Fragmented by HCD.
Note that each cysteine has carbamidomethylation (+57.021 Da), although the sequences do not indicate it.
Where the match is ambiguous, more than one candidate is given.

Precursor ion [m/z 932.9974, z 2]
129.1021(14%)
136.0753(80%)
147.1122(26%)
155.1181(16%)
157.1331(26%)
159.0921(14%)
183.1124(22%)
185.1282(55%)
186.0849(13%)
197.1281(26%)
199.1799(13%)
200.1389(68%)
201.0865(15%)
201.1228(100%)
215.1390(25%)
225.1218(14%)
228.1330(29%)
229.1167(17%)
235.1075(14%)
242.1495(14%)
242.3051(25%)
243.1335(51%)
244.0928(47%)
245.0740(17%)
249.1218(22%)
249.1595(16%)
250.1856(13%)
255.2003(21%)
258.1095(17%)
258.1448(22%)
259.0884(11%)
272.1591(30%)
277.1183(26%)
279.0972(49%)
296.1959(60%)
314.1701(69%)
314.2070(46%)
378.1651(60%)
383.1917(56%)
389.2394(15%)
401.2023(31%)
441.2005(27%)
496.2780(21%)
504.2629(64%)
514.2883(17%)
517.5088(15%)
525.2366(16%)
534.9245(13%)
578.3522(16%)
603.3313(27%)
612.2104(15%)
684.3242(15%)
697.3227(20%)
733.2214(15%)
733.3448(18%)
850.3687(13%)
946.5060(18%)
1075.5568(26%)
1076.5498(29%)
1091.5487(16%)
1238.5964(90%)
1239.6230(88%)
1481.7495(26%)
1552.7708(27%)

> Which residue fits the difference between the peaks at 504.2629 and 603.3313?
The residue mass of valine (V) is 99.0684, which matches the gap of 99.0684.

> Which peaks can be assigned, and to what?
y1	147.1122
y3	389.2394
y4	504.2629
y5	603.3313
y8	946.5060
y9	1075.5568
y10	1238.5964
b2	201.1228
b3	314.2070
b5	514.2883
y1-H2O	129.1021
y2-H2O	258.1448
b2-H2O	183.1124
b3-H2O	296.1959
b5-H2O	496.2780
SIA internal	272.1591
IAE internal	314.1701
SIAE internal	401.2023
immonium Y	136.0753

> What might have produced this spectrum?
#1 ISIAEIYETELVDIEK: 99%